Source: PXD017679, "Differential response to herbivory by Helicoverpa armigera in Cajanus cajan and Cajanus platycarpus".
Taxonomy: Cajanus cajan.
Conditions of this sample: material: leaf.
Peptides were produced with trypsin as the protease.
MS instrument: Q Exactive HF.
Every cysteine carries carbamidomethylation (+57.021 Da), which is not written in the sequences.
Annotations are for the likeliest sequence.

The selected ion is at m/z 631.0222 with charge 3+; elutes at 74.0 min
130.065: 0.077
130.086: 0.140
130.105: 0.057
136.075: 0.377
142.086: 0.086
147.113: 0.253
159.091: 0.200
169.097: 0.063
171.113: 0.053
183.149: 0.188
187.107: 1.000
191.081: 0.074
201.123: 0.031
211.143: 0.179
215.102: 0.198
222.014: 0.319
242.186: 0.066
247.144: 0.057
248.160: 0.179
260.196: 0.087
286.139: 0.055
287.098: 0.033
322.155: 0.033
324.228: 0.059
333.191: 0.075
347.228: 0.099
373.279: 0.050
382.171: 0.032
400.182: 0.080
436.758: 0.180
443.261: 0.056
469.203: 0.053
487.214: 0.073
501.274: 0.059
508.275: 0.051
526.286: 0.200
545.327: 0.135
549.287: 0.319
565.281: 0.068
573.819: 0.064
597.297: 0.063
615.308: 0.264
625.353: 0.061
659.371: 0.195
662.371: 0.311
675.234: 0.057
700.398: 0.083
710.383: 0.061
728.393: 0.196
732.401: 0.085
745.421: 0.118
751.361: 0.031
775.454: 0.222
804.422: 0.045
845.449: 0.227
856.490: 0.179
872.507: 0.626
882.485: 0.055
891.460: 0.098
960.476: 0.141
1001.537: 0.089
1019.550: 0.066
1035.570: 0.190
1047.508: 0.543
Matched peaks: 130.09 y1-NH3 | 136.08 Y immonium | 147.11 y1 | 171.11 int. GL | 183.15 int. PL-CO | 187.11 int. DV-CO | 201.12 int. IS | 211.14 int. PL | 215.10 int. DV | 242.19 int. LK | 248.16 y2 | 286.14 int. LGD | 324.23 int. PLI | 347.23 y3 | 436.76 y8 2+ | 443.26 b5 | 501.27 b10-H2O 2+ | 526.29 int. PLISD | 549.29 y5 | 573.82 y10-NH3 2+ | 597.30 b7-H2O | 615.31 b7 | 625.35 int. PLISDV | 662.37 y6 | 700.40 a8 | 710.38 b8-H2O | 728.39 b8 | 775.45 y7 | 856.49 b9 | 872.51 y8 | 1001.54 b10-H2O | 1019.55 b10 | 1035.57 y9
Best candidate: KSGGLGDLKYPLISDVTK (secure)
Monoisotopic mass: 1890.0462 Da
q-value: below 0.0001
Protein: thioredoxin-dependent peroxiredoxin (KK1_006499, A0A151U3D7)
Residues: 154-171
Measured neutral mass: 1890.045 Da
Residues the ladder does not order: K1-L5, G6-D7, S14-D15